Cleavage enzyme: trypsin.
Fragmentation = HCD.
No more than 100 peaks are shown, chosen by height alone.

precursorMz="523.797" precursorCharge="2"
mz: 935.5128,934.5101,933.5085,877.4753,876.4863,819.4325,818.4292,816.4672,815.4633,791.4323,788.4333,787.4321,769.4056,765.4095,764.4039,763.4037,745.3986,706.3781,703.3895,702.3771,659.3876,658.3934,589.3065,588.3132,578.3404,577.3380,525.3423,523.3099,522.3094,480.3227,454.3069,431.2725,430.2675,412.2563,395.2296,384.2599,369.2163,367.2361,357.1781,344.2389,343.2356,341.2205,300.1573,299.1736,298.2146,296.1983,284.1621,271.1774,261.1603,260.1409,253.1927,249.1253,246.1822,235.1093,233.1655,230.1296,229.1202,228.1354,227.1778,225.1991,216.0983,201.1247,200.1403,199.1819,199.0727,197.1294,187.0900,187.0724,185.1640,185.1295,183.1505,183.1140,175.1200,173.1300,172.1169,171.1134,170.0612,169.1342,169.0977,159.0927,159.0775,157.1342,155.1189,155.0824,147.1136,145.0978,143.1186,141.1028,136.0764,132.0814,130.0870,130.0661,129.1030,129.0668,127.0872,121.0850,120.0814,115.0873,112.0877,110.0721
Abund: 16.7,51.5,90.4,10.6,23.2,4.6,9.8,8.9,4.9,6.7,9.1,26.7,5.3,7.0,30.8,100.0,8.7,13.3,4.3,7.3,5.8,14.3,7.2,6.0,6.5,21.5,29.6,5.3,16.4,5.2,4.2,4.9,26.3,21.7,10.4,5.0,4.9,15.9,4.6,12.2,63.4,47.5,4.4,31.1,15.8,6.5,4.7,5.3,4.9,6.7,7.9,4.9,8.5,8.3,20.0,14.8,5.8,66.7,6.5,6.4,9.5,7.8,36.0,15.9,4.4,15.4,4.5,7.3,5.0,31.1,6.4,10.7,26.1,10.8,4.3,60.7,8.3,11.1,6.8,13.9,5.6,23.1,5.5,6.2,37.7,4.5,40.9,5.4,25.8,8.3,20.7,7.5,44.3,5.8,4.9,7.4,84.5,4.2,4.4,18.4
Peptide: IGLGEFSPVK - 99%
Calculated mass: 1045.5808 Da; Intensity explained: 59%; Order taken from the database: none
Fragment ions: 120.08: F immonium | 121.09: F immonium iso1 | 129.10: y1-H2O+ | 130.09: y1-NH3+ | 143.12: a2+ | 147.11: y1+ | 159.08: int. GE-CO | 169.13: int. PV-CO | 171.11: b2+ | 172.12: b2+ iso1 | 187.07: int. GE | 197.13: int. PV | 228.14: int. GLG | 235.11: int. FS | 246.18: y2+ | 284.16: int. SPV | 300.16: int. LGE | 341.22: b4+ | 343.24: y3+ | 344.24: y3+ iso1 | 357.18: int. GLGE | 412.26: y4-H2O+ | 430.27: y4+ | 431.27: y4+ iso1 | 577.34: y5+ | 578.34: y5+ iso1 | 706.38: y6+ | 745.40: y7-H2O+ | 763.40: y7+ | 764.40: y7+ iso1 | 765.41: y7+ iso2 | 876.49: y8+ | 933.51: y9+ | 934.51: y9+ iso1 | 935.51: y9+ iso2